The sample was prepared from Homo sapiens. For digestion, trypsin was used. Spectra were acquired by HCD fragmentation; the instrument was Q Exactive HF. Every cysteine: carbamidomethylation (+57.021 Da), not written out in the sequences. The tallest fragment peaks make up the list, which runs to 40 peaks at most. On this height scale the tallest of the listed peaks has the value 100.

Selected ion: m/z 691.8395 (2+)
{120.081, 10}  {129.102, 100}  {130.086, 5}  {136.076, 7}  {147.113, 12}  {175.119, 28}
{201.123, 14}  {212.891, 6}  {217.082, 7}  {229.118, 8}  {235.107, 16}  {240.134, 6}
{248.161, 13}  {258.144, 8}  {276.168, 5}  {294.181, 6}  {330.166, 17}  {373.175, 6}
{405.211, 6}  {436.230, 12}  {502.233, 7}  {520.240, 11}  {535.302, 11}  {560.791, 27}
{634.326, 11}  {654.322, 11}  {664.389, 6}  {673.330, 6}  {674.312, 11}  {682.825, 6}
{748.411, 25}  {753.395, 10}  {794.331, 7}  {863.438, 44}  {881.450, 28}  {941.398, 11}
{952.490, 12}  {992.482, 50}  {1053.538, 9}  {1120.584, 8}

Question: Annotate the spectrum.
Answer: 120.081 is F immonium; 175.119 is y(1); 235.107 is a(2); 240.134 is KE-H2O internal; 258.144 is KE internal; 373.175 is KEN(+0.98) internal; 405.211 is FKE internal; 436.230 is y(3); 502.233 is b(4)-H2O; 520.240 is b(4); 535.302 is y(4); 560.791 is y(9)++; 634.326 is y(10)++; 748.411 is y(6); 863.438 is y(7); 992.482 is y(8); 1120.584 is y(9)

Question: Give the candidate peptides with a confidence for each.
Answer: DFKEN(+0.98)NVVFNR, probability 98%

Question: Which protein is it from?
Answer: Mitochondrial import inner membrane translocase subunit TIM44 (TIMM44, O43615), residues 247 to 257.

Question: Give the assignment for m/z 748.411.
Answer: mz=748.411; ion=y(6); description=the last 6 residues (NVVFNR), charge 1+

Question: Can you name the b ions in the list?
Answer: b4.

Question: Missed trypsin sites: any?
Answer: 1, C-terminal to K3.